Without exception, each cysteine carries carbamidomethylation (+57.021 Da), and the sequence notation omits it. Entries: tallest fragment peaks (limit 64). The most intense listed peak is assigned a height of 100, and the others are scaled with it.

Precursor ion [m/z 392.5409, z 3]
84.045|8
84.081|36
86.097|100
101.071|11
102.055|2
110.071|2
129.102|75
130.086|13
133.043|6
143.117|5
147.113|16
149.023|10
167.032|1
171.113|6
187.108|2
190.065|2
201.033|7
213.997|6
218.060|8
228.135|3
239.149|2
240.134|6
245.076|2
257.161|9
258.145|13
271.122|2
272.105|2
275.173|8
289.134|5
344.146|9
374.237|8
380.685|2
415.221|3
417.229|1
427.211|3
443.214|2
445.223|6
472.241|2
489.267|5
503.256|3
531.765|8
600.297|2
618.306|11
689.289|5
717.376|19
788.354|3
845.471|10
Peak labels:
m/z 147.113: y1
m/z 275.173: y2
m/z 374.237: y3
m/z 489.267: y4
m/z 618.306: y5
m/z 717.376: y6
m/z 845.471: y7
m/z 503.256: y8²⁺
m/z 531.765: y9²⁺
m/z 171.113: b2
m/z 129.102: y1-H2O
m/z 130.086: y1-NH3
m/z 257.161: y2-H2O
m/z 258.145: y2-NH3
m/z 472.241: y4-NH3
m/z 600.297: y5-H2O
m/z 143.117: a2
m/z 190.065: GC-CO internal
m/z 218.060: GC internal
m/z 228.135: VQ internal
m/z 245.076: ED internal
m/z 289.134: CK internal
m/z 344.146: VED internal
m/z 443.214: VEDV internal
m/z 445.223: GCKV internal
m/z 84.045: immonium E-H2O
m/z 84.081: immonium K-NH3
m/z 86.097: immonium L/I
m/z 101.071: immonium Q
m/z 102.055: immonium E
m/z 133.043: immonium C(cam)
Assignment: LGCKVEDVQK (99%)
Modified residues: only the fixed ones
Theoretical neutral mass: 1174.6016 Da
Explained intensity: 88%
Backbone bonds with an ion: 9 of 9
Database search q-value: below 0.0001
Observed mass: 1174.601 Da
Stretches of unproven order: none

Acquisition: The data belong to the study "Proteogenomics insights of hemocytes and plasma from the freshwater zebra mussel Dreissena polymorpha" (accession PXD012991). Taxonomy: Dreissena polymorpha. Proteins were cut into peptides with trypsin. The measurements were made on Q Exactive.